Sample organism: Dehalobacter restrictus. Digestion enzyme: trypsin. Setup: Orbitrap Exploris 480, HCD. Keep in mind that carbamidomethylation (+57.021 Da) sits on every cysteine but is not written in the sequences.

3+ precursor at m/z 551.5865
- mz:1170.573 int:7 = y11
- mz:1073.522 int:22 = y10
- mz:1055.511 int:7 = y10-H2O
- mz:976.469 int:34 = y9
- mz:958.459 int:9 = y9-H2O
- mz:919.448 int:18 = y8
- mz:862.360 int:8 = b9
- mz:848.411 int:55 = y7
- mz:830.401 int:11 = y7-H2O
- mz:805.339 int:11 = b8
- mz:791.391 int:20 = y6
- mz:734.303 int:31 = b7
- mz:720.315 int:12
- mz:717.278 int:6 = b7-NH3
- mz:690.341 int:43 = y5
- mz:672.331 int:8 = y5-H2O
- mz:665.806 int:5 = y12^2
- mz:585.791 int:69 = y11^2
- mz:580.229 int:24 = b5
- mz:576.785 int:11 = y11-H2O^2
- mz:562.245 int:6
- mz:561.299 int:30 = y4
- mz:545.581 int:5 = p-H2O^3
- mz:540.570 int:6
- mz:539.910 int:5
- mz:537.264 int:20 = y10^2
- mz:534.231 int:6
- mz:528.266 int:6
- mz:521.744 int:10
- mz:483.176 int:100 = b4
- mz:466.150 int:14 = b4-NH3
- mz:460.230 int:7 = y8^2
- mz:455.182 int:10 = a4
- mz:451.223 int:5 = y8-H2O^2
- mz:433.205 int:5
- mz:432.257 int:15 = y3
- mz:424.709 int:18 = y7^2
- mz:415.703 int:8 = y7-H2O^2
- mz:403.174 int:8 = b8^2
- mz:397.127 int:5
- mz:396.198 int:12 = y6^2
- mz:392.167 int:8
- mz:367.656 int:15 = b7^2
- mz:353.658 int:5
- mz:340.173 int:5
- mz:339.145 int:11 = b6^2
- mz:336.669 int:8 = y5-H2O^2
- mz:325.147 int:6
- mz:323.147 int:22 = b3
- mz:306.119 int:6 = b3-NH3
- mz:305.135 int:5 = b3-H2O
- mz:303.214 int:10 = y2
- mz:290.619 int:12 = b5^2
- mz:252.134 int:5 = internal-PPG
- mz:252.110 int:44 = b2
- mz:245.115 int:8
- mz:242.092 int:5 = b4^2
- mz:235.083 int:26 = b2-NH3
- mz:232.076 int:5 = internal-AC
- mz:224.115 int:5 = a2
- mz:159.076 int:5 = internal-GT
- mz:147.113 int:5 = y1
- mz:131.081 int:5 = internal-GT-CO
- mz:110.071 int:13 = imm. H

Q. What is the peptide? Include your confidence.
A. NHACPPGAGTEEERK, 0.99

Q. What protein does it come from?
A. DUF2284 domain-containing protein (GQ588_05120, A0A857DFL1), residues 48 to 62.

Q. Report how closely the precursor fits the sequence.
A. We calculate m/z 551.5864, so the error is +0.2 ppm.

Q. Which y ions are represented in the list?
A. y1, y2, y3, y4, y5, y6, y7, y8, y9, y10, y11 and y12.